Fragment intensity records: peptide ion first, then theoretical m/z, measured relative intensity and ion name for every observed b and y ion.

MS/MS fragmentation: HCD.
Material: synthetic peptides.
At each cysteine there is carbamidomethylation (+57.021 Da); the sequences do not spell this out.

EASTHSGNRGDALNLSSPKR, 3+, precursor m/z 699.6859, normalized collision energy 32
175.1190	30	y1
201.0870	13	b2
556.7394	16	b11++
574.3307	30	y5
592.2579	13	b12++
613.2576	10	b6
648.8000	15	b13++
687.4148	13	y6
742.9000	24	y14++
786.4161	100	y15++
801.4577	26	y7
854.9455	57	y16++
905.4694	17	y17++
948.9854	25	y18++
984.5039	16	y19++

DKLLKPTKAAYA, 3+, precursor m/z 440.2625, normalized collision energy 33
244.1292	84	b2
253.1183	54	y2
299.6998	3	b5++
324.1554	2	y3
348.2262	6	b6++
357.2133	100	b3
361.1976	80	y7++
425.2451	33	y8++
462.7975	5	b8++
470.2973	68	b4
481.7871	5	y9++
498.3160	11	b9++
523.2875	18	y5
533.8346	23	b10++
538.3292	22	y10++
598.3923	13	b5
602.3766	2	y11++
615.3663	5	b11++
624.3351	25	y6
721.3879	77	y7
849.4828	8	y8
962.5670	2	y9
1066.6619	1	b10

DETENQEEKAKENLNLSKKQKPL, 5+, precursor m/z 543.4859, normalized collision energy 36
132.1019	9	y1
229.1547	100	y2
245.0768	45	b2
307.2052	4	y5++
346.1245	3	b3
357.2496	8	y3
371.2527	4	y6++
414.7687	7	y7++
471.3108	4	y8++
485.3082	3	y4
513.9788	2	y13+++
528.3322	9	y9++
537.6578	5	y14+++
580.3561	4	y15+++
584.8743	2	y10++
613.4032	6	y5
623.3703	3	y16+++
666.3845	5	y17+++
706.4170	5	y12++
709.0707	3	y18+++
747.0850	13	y19+++
770.4645	2	y13++
790.0992	2	y20+++
805.9830	3	y14++
828.5302	5	y7
870.0305	1	y15++
934.5518	1	y16++
999.0731	2	y17++
1055.6571	1	y9

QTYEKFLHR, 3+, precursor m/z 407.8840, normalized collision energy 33
175.1190	100	y1
286.6688	3	y4++
312.1779	44	y2
350.7163	6	y5++
415.2376	6	y6++
425.2619	37	y3
496.7693	6	y7++
572.3303	53	y4
700.4253	15	y5
829.4679	9	y6

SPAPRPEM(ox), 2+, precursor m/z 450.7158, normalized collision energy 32
166.0532	9	y1
185.0921	48	b2
256.1292	16	b3
323.1549	10	y5++
392.1486	5	y3
407.1998	13	y7++
509.2831	3	b5
548.2497	4	y4
645.3025	100	y5
716.3396	44	y6
735.3784	3	b7
813.3923	4	y7

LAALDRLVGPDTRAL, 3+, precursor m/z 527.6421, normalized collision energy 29
132.1019	2	y1
185.1284	41	b2
203.1390	2	y2
256.1656	9	b3
320.6925	1	b6++
336.6874	9	y6++
359.2401	1	y3
365.1981	5	y7++
369.2496	1	b4
377.2345	1	b7++
414.7323	1	y8++
426.7687	1	b8++
455.2794	1	b9++
460.2878	27	y4
484.2766	1	b5
549.3250	6	y10++
575.3148	3	y5
606.8384	14	y11++
611.8431	1	b12++
640.3777	2	b6
663.3804	21	y12++
672.3675	3	y6
689.8937	1	b13++
698.8990	100	y13++
729.3890	10	y7
734.4175	49	y14++
753.4617	3	b7
828.4574	1	y8
852.5302	2	b8
909.5516	1	b9
941.5414	1	y9

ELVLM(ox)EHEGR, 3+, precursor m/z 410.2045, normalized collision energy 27
175.1190	1	y1
232.1404	6	y2
243.1339	4	b2
249.6246	5	y4++
314.1459	4	y5++
361.1830	8	y3
387.6636	48	y6++
444.2056	100	y7++
493.7398	38	y8++
498.2419	13	y4
499.2366	3	b8++
550.2819	2	y9++
627.2845	18	y5
774.3199	9	y6
887.4040	2	y7

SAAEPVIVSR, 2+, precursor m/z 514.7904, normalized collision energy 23
159.0764	15	b2
175.1190	1	y1
230.1135	19	b3
262.1510	4	y2
335.7159	28	y6++
359.1561	33	b4
361.2194	4	y3
400.2372	3	y7++
435.7558	4	y8++
456.2089	1	b5
471.2744	1	y9++
474.3035	4	y4
555.2773	1	b6
573.3719	2	y5
668.3614	1	b7
670.4246	100	y6
767.4298	1	b8
799.4672	12	y7
870.5043	22	y8

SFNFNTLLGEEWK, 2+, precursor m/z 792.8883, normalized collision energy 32
147.1128	52	y1
235.1077	59	b2
333.1921	45	y2
349.1506	49	b3
545.2824	38	y9++
648.2988	77	y5
761.3828	100	y6
874.4669	47	y7
975.5146	67	y8
1089.5575	59	y9
1350.6688	42	y11

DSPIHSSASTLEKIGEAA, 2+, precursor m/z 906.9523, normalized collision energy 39
161.0921	33	y2
203.0663	12	b2
300.1190	42	b3
413.2031	37	b4
509.7744	11	y10++
550.2620	100	b5
588.3351	46	y6
637.2940	50	b6
700.8544	15	y14++
724.3260	14	b7
795.3632	60	b8
830.4618	28	y8
882.3952	30	b9
983.4429	21	b10
1089.5786	12	y11
1225.5696	30	b12